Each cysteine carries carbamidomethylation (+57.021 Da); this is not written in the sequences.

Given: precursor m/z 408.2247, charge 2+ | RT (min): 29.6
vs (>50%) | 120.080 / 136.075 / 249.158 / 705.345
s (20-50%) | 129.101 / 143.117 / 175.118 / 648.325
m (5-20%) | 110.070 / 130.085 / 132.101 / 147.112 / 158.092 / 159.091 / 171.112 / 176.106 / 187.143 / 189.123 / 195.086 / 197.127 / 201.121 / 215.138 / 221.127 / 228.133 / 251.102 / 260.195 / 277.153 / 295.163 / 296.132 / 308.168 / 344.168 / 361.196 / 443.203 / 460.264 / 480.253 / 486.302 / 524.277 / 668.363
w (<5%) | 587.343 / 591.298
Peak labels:
132.101 → y1 +L
189.123 → y2 +G
668.363 → y7
443.203 → b4
171.112 → y2-H2O
221.127 → a2
110.070 → Imm-H
120.080 → Imm-F
Assignment: FTGHLAGL (moderate, 75%)
Observed mass: 814.435 Da

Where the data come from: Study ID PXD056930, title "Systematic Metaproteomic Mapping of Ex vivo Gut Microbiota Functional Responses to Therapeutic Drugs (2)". The study tests how 312 therapeutic compounds affect the metaproteomes of six ex vivo cultured human gut microbiota, looking at functional redundancy and antimicrobial resistance proteins. This deposit holds two label-free runs from the drug-screen plates. Sample details: organism: human gut metagenome; material: feces (ex vivo cultured gut microbiota). The protease used was trypsin. Measured on Orbitrap Exploris 480 (HCD).